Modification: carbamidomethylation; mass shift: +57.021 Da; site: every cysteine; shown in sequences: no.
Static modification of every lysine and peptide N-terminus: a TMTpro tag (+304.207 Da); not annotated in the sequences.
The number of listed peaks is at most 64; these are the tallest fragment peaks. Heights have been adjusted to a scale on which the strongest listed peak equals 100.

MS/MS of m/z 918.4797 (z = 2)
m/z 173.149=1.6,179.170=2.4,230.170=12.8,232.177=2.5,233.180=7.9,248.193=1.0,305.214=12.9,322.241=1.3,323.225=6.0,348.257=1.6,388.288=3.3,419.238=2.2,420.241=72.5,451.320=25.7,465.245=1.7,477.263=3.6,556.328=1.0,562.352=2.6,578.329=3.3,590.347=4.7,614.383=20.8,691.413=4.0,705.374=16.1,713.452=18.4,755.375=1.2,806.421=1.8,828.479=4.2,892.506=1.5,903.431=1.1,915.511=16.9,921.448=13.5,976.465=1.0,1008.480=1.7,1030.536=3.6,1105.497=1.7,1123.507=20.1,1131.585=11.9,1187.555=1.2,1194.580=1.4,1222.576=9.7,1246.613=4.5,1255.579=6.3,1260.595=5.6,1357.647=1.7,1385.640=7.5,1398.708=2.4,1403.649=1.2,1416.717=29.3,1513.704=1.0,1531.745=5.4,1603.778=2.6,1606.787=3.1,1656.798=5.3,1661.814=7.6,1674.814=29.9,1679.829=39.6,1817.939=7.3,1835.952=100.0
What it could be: {"N[+0.9840]GIDTDSDVYK": 0.99}
Monoisotopic mass: 1834.9446 Da
Precursor mass error: +0.2 ppm
Share of listed intensity explained: 70%
Protein: PDZ and LIM domain protein 4 (PDLIM4, A0A9F2R0F8)
Position in protein: 182-192
Organism: Python bivittatus
Observed mass: 1834.945 Da
Order not fixed by the main ion series: none
Fragment matches:
m/z 173.149=1.6 = unassigned,179.170=2.4 = unassigned,230.170=12.8 = unassigned,232.177=2.5 = unassigned,233.180=7.9 = unassigned,248.193=1.0 = unassigned,305.214=12.9 = whole tag,322.241=1.3 = unassigned,323.225=6.0 = unassigned,348.257=1.6 = unassigned,388.288=3.3 = unassigned,419.238=2.2 = unassigned,420.241=72.5 = b1,451.320=25.7 = y1,465.245=1.7 = unassigned,477.263=3.6 = b2,556.328=1.0 = unassigned,562.352=2.6 = a3,578.329=3.3 = unassigned,590.347=4.7 = b3,614.383=20.8 = y2,691.413=4.0 = unassigned,705.374=16.1 = b4,713.452=18.4 = y3,755.375=1.2 = unassigned,806.421=1.8 = b5,828.479=4.2 = y4,892.506=1.5 = unassigned,903.431=1.1 = b6-H2O,915.511=16.9 = y5,921.448=13.5 = b6,976.465=1.0 = unassigned,1008.480=1.7 = b7,1030.536=3.6 = y6,1105.497=1.7 = b8-H2O,1123.507=20.1 = b8,1131.585=11.9 = y7,1187.555=1.2 = unassigned,1194.580=1.4 = a9,1222.576=9.7 = b9,1246.613=4.5 = y8,1255.579=6.3 = unassigned,1260.595=5.6 = unassigned,1357.647=1.7 = a10,1385.640=7.5 = b10,1398.708=2.4 = y10-H2O,1403.649=1.2 = unassigned,1416.717=29.3 = y10,1513.704=1.0 = unassigned,1531.745=5.4 = unassigned,1603.778=2.6 = unassigned,1606.787=3.1 = unassigned,1656.798=5.3 = unassigned,1661.814=7.6 = unassigned,1674.814=29.9 = unassigned,1679.829=39.6 = unassigned,1817.939=7.3 = unassigned,1835.952=100.0 = parent

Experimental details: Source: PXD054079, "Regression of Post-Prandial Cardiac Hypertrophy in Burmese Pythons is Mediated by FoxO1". Taxon: Python bivittatus. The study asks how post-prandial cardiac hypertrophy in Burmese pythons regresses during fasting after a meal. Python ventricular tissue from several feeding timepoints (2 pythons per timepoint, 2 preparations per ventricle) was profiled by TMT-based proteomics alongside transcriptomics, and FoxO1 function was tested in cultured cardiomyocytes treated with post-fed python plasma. Conditions of this sample: material: heart ventricle tissue; mixed: pooled feeding timepoints (TMT multiplex). Digested with trypsin. Data were collected on Q Exactive HF-X. The software merged each recognised isotope cluster into one peak at charge 1.